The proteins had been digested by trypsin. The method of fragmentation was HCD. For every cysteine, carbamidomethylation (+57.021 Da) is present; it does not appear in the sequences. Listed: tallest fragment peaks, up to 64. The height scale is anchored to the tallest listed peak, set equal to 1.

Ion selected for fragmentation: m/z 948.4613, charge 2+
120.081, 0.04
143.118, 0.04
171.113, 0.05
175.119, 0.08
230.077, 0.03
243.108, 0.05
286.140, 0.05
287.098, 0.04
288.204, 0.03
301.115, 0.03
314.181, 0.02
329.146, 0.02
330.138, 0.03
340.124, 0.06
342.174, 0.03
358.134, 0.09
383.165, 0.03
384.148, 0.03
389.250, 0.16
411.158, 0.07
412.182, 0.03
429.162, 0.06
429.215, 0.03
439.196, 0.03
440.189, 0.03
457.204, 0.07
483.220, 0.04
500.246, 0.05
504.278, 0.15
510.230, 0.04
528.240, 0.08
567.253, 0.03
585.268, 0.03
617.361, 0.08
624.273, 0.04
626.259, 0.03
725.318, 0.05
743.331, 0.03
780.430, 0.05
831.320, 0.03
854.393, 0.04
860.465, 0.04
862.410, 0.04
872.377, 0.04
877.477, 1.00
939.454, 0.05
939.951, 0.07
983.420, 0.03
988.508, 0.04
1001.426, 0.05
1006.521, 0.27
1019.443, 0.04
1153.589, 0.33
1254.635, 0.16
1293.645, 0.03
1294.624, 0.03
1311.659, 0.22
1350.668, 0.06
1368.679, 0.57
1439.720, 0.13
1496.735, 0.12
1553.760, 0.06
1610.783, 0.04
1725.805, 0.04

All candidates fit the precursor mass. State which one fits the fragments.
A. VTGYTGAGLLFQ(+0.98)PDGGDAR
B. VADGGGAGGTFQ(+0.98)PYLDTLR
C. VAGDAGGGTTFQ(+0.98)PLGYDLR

B, peptide VADGGGAGGTFQ(+0.98)PYLDTLR. Count the b and y ions that match: 1 for A, 24 for B and 9 for C.

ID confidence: 99%
Peak annotations: 175.119 -> y_1 +R, 288.204 -> y_2 +L, 389.250 -> y_3 +T, 504.278 -> y_4 +D, 617.361 -> y_5 +L, 780.430 -> y_6 +Y, 877.477 -> y_7 +P, 1006.521 -> y_8 +Q(+0.98), 1153.589 -> y_9 +F, 1254.635 -> y_10 +T, 1311.659 -> y_11 +G, 1368.679 -> y_12 +G, 1439.720 -> y_13 +A, 1496.735 -> y_14 +G, 1553.760 -> y_15 +G, 1610.783 -> y_16 +G, 1725.805 -> y_17 +D, 171.113 -> b_2 +VA, 286.140 -> b_3 +D, 457.204 -> b_6 +GGG, 528.240 -> b_7 +A, 585.268 -> b_8 +G, 743.331 -> b_10 +GT, 1019.443 -> b_12 +FQ(+0.98), 988.508 -> y_8-H2O, 1293.645 -> y_11-H2O, 1294.624 -> y_11-NH3, 1350.668 -> y_12-H2O, 439.196 -> b_6-H2O, 510.230 -> b_7-H2O, 567.253 -> b_8-H2O, 624.273 -> b_9-H2O, 725.318 -> b_10-H2O, 1001.426 -> b_12-H2O, 143.118 -> a_2, 500.246 -> a_7, 939.454 -> p-H2O^2+, 939.951 -> p-NH3^2+, 230.077 -> DGG internal, 243.108 -> GGGA internal, 287.098 -> DGGG internal, 301.115 -> ADGG internal, 120.081 -> Imm-F